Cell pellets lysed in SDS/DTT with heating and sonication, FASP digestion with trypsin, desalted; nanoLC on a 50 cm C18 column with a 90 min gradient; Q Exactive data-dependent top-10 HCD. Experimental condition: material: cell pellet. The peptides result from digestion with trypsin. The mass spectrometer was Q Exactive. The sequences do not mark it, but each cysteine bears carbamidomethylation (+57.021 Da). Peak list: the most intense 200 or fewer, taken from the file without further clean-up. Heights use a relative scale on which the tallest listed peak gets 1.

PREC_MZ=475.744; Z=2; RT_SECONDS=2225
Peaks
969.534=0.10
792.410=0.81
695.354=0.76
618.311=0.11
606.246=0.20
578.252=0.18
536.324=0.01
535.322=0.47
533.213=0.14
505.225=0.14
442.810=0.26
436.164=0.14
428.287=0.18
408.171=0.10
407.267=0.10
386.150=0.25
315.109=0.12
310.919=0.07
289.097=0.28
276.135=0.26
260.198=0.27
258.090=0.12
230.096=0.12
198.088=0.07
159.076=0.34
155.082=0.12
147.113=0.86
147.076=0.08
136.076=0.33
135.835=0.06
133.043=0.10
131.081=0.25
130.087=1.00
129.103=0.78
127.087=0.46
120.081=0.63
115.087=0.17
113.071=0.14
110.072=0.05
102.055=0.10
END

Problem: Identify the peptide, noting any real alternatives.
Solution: TGPCGAFLK
Confidence: 99%

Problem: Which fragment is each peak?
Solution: 147.11 y1, 260.20 y2, 407.27 y3, 535.32 y5, 695.35 y6, 792.41 y7, 159.08 b2, 129.10 y1-H2O, 130.09 y1-NH3, 131.08 a2, 127.09 GP-CO internal, 155.08 GP internal, 230.10 PC-CO internal, 258.09 PC internal, 276.14 GAF internal, 289.10 CGA internal, 386.15 PCGA internal, 436.16 CGAF internal, 120.08 imm. F, 133.04 imm. C(cam), 536.32 y5 iso1

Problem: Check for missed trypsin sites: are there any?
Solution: Count: 0.

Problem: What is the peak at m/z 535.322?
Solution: mz=535.322; ion=y5; description=the last 5 residues (GAFLK), charge 1+

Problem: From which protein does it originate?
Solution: Sodium-dependent transporter (HMPREF9195_00913, A0AA87NMA1, Treponema medium), residues 74 to 82.